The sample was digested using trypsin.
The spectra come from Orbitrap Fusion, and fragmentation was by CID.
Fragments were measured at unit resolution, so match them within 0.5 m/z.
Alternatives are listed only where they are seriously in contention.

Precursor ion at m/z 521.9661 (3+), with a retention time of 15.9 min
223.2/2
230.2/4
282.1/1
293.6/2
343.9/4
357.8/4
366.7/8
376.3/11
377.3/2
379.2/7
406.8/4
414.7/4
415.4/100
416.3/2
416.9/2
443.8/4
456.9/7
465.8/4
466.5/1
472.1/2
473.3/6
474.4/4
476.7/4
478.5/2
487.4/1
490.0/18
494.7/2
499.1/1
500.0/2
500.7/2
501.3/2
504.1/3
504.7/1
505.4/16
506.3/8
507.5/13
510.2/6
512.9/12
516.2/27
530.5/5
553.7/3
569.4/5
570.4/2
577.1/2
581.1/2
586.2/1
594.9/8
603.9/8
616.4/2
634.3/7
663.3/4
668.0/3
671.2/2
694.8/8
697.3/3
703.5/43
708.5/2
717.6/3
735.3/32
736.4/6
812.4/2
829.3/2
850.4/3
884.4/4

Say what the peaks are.
y1 +K[+229.1629] = 376.3, y2 +E = 505.4, y3 +E = 634.3, y4 +T = 735.3, y5 +D = 850.4, y6++ +Q = 490.0, b2 +[+229.1629]-RS = 473.3, b4++ +LQ = 357.8, b5++ +D = 415.4, b6++ +T = 465.8, b7++ +E = 530.5, b8++ +E = 594.9, b3-NH3 = 569.4, precursor-H2O+++ = 516.2, y1 M+1 = 377.3, b3-NH3 M+1 = 570.4, y4 M+1 = 736.4

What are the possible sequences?
[+229.1629]-RSLQDTEEK[+229.1629] (good)

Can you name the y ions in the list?
y1, y2, y3, y4, y5 and y6.

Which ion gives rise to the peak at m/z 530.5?
You are looking at b7++ at m/z 530.5, which corresponds to the first 7 residues (RSLQDTE), charge 2+.

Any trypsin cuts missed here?
1 (after R1).

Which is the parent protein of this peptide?
Pro-glucagon (GCG, P01275), residues 21 to 29.